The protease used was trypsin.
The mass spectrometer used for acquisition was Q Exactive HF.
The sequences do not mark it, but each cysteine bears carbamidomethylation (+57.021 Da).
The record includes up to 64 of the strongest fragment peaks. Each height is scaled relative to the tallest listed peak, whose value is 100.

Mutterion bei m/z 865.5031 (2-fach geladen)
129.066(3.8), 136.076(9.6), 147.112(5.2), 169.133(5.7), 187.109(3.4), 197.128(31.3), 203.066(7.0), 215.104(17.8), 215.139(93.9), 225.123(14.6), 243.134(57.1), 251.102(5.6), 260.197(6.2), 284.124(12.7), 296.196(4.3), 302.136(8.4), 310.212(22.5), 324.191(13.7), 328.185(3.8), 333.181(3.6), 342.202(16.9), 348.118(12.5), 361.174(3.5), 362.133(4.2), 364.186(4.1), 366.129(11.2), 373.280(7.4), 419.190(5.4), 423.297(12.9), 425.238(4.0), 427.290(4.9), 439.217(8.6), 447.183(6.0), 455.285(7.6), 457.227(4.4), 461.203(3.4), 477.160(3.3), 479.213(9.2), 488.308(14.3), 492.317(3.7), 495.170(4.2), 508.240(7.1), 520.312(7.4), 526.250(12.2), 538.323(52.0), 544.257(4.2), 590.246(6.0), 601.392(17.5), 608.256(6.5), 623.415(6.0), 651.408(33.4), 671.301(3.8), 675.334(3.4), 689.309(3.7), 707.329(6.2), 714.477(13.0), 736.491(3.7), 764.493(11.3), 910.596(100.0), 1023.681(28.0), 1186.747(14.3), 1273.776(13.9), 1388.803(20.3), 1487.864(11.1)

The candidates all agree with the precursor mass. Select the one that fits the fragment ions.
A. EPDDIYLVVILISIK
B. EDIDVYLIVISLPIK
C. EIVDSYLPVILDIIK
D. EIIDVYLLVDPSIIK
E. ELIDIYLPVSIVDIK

Select C (EIVDSYLPVILDIIK). b and y ions matched in the spectrum: 2 for A, 2 for B, 17 for C, 5 for D and 5 for E.

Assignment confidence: confident, 99%
Peak annotations: 147.112 is y1+, 260.197 is y2+, 373.280 is y3+, 488.308 is y4+, 601.392 is y5+, 714.477 is y6+, 910.596 is y8+, 1023.681 is y9+, 1186.747 is y10+, 1273.776 is y11+, 1388.803 is y12+, 1487.864 is y13+, 243.134 is b2+, 342.202 is b3+, 457.227 is b4+, 544.257 is b5+, 707.329 is b6+, 225.123 is b2-H2O+, 324.191 is b3-H2O+, 439.217 is b4-H2O+, 526.250 is b5-H2O+, 689.309 is b6-H2O+, 215.139 is a2+, 169.133 is int(PV-CO), 187.109 is int(VD-CO), 197.128 is int(PV), 203.066 is int(DS), 215.104 is int(VD), 251.102 is int(SY), 284.124 is int(VDS-H2O), 302.136 is int(VDS), 310.212 is int(LPV), 328.185 is int(IVD), 348.118 is int(DSY-H2O), 364.186 is int(SYL), 366.129 is int(DSY), 423.297 is int(LPVI), 455.285 is int(ILDI), 479.213 is int(DSYL), 538.323 is int(PVILD), 651.408 is int(PVILDI), 136.076 is Y immonium